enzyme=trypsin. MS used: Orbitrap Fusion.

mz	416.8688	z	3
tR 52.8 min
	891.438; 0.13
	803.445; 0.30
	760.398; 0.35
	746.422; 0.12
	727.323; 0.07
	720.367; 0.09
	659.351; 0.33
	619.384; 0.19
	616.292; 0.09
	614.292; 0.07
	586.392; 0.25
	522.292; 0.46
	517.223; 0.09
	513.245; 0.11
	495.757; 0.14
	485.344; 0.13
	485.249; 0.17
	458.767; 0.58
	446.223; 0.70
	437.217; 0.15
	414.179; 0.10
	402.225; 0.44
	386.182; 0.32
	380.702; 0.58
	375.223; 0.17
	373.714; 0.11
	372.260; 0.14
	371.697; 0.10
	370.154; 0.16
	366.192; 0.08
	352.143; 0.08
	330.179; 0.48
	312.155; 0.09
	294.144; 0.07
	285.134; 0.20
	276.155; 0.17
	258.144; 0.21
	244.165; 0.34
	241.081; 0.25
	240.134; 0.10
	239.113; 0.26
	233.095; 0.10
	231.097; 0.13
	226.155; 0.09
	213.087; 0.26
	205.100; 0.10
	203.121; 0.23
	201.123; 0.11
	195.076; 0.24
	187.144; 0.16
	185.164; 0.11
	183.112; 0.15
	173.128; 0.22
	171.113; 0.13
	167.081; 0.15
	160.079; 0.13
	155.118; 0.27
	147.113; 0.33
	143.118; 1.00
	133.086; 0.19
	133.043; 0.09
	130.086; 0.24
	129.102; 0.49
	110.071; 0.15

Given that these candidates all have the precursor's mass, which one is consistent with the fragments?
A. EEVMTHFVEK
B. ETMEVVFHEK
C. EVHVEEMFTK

Selected: A, EEVMTHFVEK. The b and y ions that match come to 11 for A, 5 for B and 1 for C.

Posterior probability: 0.99
Marked peaks: 110.071 = imm(H); 129.102 = y1-H2O; 130.086 = y1-NH3; 147.113 = y1; 231.097 = a2; 241.081 = b2-H2O; 258.144 = y2-H2O; 276.155 = y2; 330.179 = y5^2; 352.143 = internal MTH-H2O; 370.154 = internal MTH; 371.697 = y6-H2O^2; 375.223 = y3; 380.702 = y6^2; 386.182 = internal THF; 437.217 = y7-H2O^2; 446.223 = y7^2; 485.249 = internal THFV; 495.757 = y8^2; 513.245 = internal HFVE; 517.223 = internal MTHF; 522.292 = y4; 659.351 = y5; 760.398 = y6; 891.438 = y7